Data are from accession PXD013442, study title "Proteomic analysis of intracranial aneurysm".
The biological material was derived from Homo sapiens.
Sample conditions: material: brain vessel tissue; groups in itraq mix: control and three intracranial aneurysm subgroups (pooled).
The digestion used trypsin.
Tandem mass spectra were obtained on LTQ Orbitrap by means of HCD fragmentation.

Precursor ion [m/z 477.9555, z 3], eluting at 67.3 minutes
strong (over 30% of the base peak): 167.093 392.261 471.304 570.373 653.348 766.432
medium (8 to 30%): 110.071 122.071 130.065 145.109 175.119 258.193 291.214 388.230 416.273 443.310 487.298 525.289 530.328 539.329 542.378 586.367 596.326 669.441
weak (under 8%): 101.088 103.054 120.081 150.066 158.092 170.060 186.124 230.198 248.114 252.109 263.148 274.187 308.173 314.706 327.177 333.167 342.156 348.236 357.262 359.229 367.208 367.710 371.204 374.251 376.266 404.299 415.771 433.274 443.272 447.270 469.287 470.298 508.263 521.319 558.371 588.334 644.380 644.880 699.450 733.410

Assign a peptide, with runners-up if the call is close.
[iTRAQ4plex]-ITQVLH[Carbamidomethyl]FTK[iTRAQ4plex], fairly high, 90%

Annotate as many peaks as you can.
{"y1": 291.214, "y2": 392.261, "y3": 539.329, "y4": 733.410, "y4++": 367.208, "b1": 258.193, "b3": 487.298, "b4": 586.367, "b5": 699.450, "b6++": 447.270, "y1-NH3": 274.187, "y2-H2O": 374.251, "y3-H2O": 521.319, "b3-H2O": 469.287, "a1": 230.198, "a4": 558.371, "immonium H": 110.071, "immonium F": 120.081, "tag ion": 145.109}